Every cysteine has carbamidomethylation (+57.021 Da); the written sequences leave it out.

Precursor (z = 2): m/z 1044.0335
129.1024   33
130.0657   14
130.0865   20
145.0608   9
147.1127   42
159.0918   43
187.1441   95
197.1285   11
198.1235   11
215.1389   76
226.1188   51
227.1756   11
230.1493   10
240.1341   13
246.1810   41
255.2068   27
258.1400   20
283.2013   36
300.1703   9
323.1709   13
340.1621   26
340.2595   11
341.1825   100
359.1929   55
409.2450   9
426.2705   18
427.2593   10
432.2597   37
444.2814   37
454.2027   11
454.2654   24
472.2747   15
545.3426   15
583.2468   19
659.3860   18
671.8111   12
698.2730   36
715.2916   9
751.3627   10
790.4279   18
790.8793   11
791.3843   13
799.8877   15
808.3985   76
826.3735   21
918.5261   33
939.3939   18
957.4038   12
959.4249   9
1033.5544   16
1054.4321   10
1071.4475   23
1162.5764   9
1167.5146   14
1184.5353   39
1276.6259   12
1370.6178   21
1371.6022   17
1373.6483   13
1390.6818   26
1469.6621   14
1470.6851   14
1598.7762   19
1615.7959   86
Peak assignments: 129.1024 y1-H2O+; 130.0865 y1-NH3+; 145.0608 int. SG; 147.1127 y1+; 159.0918 W immonium; 187.1441 a2+; 197.1285 b2-H2O+; 198.1235 int. PQ-CO; 215.1389 b2+; 226.1188 int. PQ; 246.1810 y2+; 300.1703 int. LW; 340.1621 int. PQN; 341.1825 b4-H2O+; 359.1929 b4+; 432.2597 y3+; 444.2814 a5+; 454.2027 int. PQNN; 454.2654 b5-H2O+; 472.2747 b5+; 545.3426 y4+; 583.2468 int. PQNNE; 659.3860 y5+; 698.2730 int. PQNNED; 751.3627 y12-NH3++; 790.4279 y6+; 799.8877 y13-NH3++; 808.3985 y13++; 918.5261 y7+; 1033.5544 y8+; 1162.5764 y9+; 1276.6259 y10+; 1373.6483 y11-NH3+; 1390.6818 y11+; 1598.7762 y13-NH3+; 1615.7959 y13+
Possible identities:
1. TLSGLPQNNEDKMNLWVK, probability 0.99
Chemical formula: C91H147N25O29S
Error: +0.3 ppm
Backbone bonds with an ion: 14 of 17
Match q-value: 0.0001
Protein's organism: Mus musculus
Observed mass: 2086.052 Da

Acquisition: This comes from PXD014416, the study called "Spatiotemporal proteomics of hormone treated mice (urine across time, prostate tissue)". Source species: Mus musculus. Conditions of this sample: material: prostate; treatment: untreated; time: 8 weeks. The digesting enzyme was trypsin. Fragmentation: HCD; instrument: Q Exactive.